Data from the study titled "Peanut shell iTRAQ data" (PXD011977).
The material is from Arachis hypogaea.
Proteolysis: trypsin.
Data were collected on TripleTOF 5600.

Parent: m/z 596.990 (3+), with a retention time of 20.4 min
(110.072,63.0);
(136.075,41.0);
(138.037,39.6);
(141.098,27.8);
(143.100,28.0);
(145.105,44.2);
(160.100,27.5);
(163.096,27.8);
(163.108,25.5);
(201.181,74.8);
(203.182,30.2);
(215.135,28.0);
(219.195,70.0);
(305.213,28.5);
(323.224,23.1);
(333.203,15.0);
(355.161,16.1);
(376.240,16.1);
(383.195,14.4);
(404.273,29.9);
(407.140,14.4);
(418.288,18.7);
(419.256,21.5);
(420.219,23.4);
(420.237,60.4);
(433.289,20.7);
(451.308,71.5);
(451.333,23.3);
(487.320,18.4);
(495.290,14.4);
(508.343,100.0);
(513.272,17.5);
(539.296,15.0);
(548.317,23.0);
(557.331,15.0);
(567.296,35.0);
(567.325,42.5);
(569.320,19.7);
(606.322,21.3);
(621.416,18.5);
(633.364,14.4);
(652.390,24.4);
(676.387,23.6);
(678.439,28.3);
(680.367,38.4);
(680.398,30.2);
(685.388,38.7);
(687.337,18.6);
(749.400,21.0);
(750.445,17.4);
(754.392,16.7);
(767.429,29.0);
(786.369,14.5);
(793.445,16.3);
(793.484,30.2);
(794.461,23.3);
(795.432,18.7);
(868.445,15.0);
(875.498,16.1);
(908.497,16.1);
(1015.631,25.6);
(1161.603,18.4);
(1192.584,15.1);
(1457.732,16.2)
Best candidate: (itraq8)-DFLSTQN(deam)GIGK(itraq8) [95%]
Modifications: an iTRAQ 8-plex tag on the N-terminus, deamidation on N7 and an iTRAQ 8-plex tag on K11
Theoretical neutral mass: 1787.9879 Da
Intensity explained: 32%
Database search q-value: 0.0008
Precursor neutral mass: 1787.948 Da
Assigned peaks: [(305.213, "intact tag"), (420.237, "b(1)"), (451.308, "y(1)"), (508.343, "y(2)"), (539.296, "a(2)"), (567.296, "b(2)"), (621.416, "y(3)"), (652.390, "a(3)"), (676.387, "y(10)-H2O^2"), (678.439, "y(4)"), (680.398, "b(3)"), (685.388, "y(10)^2"), (749.400, "b(4)-H2O"), (767.429, "b(4)"), (793.484, "y(5)"), (868.445, "b(5)")]